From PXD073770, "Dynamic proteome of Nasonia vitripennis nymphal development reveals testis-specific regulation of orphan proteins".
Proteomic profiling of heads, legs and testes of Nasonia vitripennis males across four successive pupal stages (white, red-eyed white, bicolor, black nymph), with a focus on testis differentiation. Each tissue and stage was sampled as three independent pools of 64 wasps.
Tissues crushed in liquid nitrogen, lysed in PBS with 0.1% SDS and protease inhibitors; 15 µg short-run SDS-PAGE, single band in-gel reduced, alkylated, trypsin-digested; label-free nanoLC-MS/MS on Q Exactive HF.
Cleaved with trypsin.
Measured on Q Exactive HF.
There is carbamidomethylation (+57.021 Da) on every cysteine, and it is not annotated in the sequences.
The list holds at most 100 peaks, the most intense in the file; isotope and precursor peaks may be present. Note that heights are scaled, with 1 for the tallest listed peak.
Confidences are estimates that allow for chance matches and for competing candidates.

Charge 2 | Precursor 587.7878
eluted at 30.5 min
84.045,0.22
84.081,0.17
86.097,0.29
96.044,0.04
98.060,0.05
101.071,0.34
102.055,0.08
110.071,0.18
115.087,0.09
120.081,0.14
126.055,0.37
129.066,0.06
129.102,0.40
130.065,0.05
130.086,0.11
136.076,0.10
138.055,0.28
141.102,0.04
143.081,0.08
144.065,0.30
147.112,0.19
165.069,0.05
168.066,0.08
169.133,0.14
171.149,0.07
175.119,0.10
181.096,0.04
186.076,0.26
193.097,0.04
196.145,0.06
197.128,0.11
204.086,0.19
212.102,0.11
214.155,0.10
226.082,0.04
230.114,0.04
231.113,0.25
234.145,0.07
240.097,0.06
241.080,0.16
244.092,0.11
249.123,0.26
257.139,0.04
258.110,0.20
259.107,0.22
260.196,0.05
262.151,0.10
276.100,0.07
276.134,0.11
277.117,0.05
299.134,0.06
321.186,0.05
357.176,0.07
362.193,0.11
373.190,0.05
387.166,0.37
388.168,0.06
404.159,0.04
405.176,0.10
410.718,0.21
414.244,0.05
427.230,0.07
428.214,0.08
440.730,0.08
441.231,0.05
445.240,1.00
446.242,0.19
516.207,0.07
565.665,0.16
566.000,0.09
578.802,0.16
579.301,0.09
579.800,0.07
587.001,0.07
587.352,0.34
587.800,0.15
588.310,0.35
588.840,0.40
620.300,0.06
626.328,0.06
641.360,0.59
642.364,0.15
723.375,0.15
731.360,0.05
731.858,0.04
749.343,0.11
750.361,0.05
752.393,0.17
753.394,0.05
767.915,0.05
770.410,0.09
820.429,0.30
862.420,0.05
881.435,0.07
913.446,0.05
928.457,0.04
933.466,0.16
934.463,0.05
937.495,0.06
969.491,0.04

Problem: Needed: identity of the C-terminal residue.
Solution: K (lysine).

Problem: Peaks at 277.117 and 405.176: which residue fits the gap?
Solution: The gap amounts to 128.059; the matching residue is glutamine (Q) at residue mass 128.059.

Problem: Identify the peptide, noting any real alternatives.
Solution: EFQEPVPNSK 90%

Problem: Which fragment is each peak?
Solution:
- immonium E-H2O, 84.05
- immonium K-NH3, 84.08
- immonium Q, 101.07
- a1, 102.06
- immonium F, 120.08
- y1-H2O, 129.10
- y1-NH3, 130.09
- y1, 147.11
- y2, 234.15
- a2, 249.12
- b2-H2O, 259.11
- b2, 277.12
- int(PNS), 299.13
- y6²⁺, 321.19
- b3-H2O, 387.17
- b3-H2O isotope, 388.17
- b3, 405.18
- y4-H2O, 427.23
- y4-NH3, 428.21
- y8-H2O²⁺, 440.73
- y8-H2O²⁺ isotope, 441.23
- y4, 445.24
- y4 isotope, 446.24
- b4-H2O, 516.21
- y6, 641.36
- y6 isotope, 642.36
- y7-H2O, 752.39
- y7-H2O isotope, 753.39
- y7, 770.41
- y8-NH3, 881.44
Probably co-isolated: QIALEEQTSR, charge 2, m/z 587.81; its peaks: y1 175.12, y2 262.15, y5 620.30, y6 749.34, y7 862.42, y8 933.47